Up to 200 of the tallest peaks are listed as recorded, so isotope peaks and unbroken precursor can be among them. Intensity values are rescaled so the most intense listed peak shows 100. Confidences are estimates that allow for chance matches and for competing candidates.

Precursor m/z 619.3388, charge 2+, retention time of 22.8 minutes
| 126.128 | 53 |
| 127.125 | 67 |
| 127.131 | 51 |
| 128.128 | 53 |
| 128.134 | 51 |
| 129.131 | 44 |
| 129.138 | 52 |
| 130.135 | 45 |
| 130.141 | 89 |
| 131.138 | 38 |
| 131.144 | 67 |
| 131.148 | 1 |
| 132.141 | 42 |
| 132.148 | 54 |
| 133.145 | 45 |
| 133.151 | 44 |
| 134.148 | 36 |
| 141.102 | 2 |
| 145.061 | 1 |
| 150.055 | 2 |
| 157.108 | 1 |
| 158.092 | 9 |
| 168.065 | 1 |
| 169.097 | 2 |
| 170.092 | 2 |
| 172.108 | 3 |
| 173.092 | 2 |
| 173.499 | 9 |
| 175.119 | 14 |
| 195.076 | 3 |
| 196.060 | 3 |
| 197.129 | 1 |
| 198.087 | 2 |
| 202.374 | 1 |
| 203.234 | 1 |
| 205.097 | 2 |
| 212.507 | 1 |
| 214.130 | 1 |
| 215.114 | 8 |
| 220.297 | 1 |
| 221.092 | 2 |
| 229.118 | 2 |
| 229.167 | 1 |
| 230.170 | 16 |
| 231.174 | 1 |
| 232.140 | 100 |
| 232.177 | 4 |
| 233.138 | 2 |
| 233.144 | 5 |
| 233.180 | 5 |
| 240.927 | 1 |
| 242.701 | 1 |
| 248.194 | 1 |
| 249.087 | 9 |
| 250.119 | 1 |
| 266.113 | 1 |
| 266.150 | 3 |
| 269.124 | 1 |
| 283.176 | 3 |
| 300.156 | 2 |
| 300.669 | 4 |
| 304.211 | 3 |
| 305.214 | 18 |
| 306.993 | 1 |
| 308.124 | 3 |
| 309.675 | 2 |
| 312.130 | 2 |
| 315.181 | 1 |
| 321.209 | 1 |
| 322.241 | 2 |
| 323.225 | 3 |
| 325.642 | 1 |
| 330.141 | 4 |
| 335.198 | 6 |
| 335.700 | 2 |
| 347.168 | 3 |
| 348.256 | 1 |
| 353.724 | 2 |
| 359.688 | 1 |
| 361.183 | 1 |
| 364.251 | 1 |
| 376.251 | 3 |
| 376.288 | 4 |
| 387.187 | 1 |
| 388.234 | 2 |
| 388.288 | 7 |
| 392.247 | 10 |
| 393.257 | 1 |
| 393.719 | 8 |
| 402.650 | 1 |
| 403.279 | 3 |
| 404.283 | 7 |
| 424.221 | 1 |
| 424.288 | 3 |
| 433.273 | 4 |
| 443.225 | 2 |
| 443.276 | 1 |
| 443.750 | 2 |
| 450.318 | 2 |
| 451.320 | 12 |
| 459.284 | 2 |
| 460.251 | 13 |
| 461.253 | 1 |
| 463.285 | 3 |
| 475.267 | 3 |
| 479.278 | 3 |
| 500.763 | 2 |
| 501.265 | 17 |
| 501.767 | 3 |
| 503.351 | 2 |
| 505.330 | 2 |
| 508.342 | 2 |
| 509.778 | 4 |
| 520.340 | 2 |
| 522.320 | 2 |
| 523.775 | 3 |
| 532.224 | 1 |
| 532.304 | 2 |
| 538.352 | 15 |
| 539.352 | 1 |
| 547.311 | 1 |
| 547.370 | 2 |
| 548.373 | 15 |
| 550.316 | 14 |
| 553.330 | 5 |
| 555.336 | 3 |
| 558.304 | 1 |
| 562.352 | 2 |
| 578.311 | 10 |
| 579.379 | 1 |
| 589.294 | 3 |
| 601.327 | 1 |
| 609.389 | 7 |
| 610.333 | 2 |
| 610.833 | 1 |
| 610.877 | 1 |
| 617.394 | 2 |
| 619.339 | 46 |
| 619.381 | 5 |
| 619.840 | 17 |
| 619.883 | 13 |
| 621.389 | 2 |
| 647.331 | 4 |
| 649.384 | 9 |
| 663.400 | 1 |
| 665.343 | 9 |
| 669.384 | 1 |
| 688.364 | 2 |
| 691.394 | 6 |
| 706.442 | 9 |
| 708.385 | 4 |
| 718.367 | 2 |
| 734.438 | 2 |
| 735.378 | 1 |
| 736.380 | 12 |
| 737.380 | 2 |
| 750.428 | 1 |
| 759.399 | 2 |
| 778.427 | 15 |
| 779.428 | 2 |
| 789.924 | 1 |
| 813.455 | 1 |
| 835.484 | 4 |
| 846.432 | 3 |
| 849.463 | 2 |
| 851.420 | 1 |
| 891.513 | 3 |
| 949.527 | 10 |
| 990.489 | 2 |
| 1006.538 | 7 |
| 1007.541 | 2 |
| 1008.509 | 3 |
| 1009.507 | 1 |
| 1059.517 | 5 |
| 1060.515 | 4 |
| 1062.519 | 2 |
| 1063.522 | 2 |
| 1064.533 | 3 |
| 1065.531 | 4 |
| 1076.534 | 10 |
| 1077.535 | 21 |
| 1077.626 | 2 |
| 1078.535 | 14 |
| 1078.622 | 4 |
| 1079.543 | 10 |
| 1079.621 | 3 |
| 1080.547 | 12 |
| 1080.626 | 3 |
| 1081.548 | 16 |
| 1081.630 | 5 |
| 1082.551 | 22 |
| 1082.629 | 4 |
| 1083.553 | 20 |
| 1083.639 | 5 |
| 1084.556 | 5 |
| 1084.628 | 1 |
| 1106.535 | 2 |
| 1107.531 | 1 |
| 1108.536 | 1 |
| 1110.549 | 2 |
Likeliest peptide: (tmtpro)-SSAVELDGR
ID confidence: confident, 99%
Not ruled out: none
Modified residues: a TMTpro tag on the N-terminus
Bonds covered: 8 of 8
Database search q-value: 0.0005
Taxon: Rattus norvegicus
Precursor neutral mass: 1236.663 Da
Peak labels:
- 232.14: y2
- 130.14: tag reporter
- 131.14: tag reporter
- 127.13: tag reporter
- 132.15: tag reporter
- 126.13: tag reporter
- 128.13: tag reporter
- 129.14: tag reporter
- 128.13: tag reporter
- 127.13: tag reporter
- 619.34: p(2+)
- 130.14: tag reporter
- 133.15: tag reporter
- 133.15: tag reporter
- 129.13: tag reporter
- 132.14: tag reporter
- 131.14: tag reporter
- 134.15: tag reporter
- 305.21: tag ion
- 619.84: p(2+) iso1
- 778.43: b5
- 550.32: b3
- 175.12: y1
- 460.25: y4
- 392.25: b1
- 649.38: b4
- 158.09: y1-17
- 215.11: y2-17
- 1006.54: b7
- 233.14: y2 iso1
- 330.14: y3-17
- 347.17: y3
- 479.28: b2
- 891.51: b6
- 846.43: y8
- 589.29: y5
- 610.33: p-18(2+)
- 759.40: y7
- 688.36: y6
- 443.23: y4-17
- 522.32: a3
- 779.43: b5 iso1
- 532.30: b3-18
- 300.16: int AVE
- 1007.54: b7 iso1
- 621.39: a4
- 364.25: a1
- 750.43: a5
- 214.13: y2-18
- 387.19: int SAVE
- 610.83: p-18(2+) iso1
- 131.15: tag reporter
- 461.25: y4 iso1
- 157.11: y1-18

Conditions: The sample comes from Rattus norvegicus. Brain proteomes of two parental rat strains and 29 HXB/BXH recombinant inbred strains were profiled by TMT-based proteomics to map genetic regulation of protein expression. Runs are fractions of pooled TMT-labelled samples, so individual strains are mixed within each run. Conditions of this sample: material: whole brain. The proteins were cleaved with trypsin. Tandem mass spectra were obtained on Orbitrap Fusion by means of HCD fragmentation.